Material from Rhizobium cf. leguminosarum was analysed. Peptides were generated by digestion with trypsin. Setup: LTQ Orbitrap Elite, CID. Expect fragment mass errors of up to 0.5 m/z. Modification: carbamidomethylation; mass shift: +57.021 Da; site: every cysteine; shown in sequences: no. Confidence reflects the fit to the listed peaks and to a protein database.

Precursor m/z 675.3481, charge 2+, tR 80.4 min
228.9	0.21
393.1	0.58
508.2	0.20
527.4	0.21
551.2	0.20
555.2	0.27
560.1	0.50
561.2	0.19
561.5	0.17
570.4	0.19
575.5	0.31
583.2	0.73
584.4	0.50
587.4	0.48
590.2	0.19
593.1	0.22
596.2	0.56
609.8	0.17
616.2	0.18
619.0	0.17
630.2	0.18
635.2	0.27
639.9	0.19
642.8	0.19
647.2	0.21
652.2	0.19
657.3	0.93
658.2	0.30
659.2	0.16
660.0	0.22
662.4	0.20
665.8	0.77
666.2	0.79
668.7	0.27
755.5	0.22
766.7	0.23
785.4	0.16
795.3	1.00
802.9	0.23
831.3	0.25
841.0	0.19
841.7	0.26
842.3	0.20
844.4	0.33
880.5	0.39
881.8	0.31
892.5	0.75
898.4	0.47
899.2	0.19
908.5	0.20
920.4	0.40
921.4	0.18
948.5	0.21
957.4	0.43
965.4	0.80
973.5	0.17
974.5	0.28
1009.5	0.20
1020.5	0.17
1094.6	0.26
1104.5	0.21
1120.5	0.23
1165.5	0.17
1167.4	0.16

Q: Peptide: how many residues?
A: Its length is 12 residues.

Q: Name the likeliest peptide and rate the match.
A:
1. LAAEGLCELFAR	0.99

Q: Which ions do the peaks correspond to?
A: {"y3": 393.1, "y5": 635.2, "y6": 795.3, "y7": 908.5, "y8": 965.4, "y9": 1094.6, "y10": 1165.5, "y10++": 583.2, "y11++": 619.0, "b6": 555.2, "b8": 844.4, "b9": 957.4, "b10": 1104.5, "p-H2O++": 666.2}

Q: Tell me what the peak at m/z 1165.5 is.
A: It is y10 at m/z 1165.5: the last 10 residues (AEGLCELFAR), charge 1+.

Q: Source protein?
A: NAD-dependent epimerase/dehydratase family protein (GR204_22270, A0A6P0B9W7, Rhizobium leguminosarum), residues 143 to 154 (other genes whose proteins hold it: 20).